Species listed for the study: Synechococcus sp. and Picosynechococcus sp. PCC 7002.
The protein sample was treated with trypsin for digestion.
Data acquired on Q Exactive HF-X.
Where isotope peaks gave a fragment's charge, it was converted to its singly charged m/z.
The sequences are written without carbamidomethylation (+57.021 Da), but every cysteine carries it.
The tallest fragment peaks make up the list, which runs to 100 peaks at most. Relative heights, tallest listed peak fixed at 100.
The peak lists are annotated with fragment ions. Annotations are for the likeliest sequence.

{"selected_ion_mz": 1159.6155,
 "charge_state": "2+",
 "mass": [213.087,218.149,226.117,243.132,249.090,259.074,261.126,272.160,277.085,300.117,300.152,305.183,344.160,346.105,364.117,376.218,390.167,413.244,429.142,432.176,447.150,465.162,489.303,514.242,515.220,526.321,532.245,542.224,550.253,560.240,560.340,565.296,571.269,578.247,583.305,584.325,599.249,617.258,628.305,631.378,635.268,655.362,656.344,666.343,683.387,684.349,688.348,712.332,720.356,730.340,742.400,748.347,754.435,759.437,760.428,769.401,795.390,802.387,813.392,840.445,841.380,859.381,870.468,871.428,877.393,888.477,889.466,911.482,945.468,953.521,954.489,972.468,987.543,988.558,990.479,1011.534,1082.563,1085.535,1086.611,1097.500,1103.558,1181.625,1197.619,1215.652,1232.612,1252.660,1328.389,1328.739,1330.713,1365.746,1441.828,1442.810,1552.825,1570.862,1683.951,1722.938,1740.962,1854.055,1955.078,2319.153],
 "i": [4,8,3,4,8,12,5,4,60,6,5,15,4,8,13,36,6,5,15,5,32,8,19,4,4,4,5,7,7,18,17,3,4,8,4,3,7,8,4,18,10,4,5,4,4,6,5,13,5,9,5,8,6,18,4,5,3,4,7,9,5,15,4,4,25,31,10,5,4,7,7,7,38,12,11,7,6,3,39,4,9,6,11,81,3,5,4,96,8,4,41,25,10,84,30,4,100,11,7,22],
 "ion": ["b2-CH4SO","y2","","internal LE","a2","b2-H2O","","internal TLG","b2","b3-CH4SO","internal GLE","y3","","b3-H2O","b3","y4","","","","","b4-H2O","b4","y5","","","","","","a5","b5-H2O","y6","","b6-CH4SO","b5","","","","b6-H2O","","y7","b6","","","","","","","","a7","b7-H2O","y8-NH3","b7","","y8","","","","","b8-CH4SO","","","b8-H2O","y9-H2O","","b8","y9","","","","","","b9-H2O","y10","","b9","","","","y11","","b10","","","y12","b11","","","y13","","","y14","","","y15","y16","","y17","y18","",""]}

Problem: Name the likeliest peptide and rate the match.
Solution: M(+15.99)ESTLGLEIIEVVEQAAIASAK (confident)

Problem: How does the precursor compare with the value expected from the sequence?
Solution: Taking 1159.6116 as the calculated m/z, the error equals +3.3 ppm.

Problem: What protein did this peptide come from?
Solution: D-fructose 1,6-bisphosphatase class 2/sedoheptulose 1,7-bisphosphatase (SYNPCC7002_A1301, B1XLK5, Picosynechococcus sp.), residues 1 to 22.

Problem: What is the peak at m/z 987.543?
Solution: What appears at m/z 987.543 is y10, namely the last 10 residues (VEQAAIASAK), charge 1+.

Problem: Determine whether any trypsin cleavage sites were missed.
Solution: Zero.